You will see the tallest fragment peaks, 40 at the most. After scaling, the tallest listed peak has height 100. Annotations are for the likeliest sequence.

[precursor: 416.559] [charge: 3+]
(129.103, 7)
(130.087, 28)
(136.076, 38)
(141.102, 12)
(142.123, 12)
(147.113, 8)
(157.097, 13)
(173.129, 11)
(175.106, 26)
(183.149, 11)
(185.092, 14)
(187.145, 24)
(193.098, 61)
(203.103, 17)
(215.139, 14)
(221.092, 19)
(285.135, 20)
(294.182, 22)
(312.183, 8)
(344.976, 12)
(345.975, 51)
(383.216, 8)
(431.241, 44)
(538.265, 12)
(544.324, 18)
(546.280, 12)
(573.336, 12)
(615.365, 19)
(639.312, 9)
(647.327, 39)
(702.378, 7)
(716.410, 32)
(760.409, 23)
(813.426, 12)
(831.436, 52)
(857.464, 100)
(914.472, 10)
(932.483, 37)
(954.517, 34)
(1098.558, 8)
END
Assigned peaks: 147.113 is y_1 +K, 294.182 is y_2 +F, 431.241 is y_3 +H, 544.324 is y_4 +I, 615.365 is y_5 +A, 716.410 is y_6 +T, 831.436 is y_7 +D, 932.483 is y_8 +T, 215.139 is b_2 +IT, 129.103 is y_1-H2O, 130.087 is y_1-NH3, 813.426 is y_7-H2O, 914.472 is y_8-H2O, 187.145 is a_2
Proposed peptide: ITTTDTAIHFK - 99%
Modified residues: none | Share of listed intensity explained: 36% | Backbone bonds with an ion: 9 of 10

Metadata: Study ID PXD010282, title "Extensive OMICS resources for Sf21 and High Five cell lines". The study's record names Spodoptera frugiperda and Trichoplusia ni. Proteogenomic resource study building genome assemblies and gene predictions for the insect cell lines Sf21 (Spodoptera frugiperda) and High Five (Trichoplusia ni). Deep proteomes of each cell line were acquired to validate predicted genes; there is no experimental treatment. Recorded for this sample: strain: High Five; material: cells; extract: tryptic peptides, high pH reversed-phase prefractionated; method: MaxQuant Andromeda peak list, HCD FTMS. The proteins underwent trypsin digestion. The peak lists were processed by MaxQuant, which moves fragments of known charge to their 1+ m/z.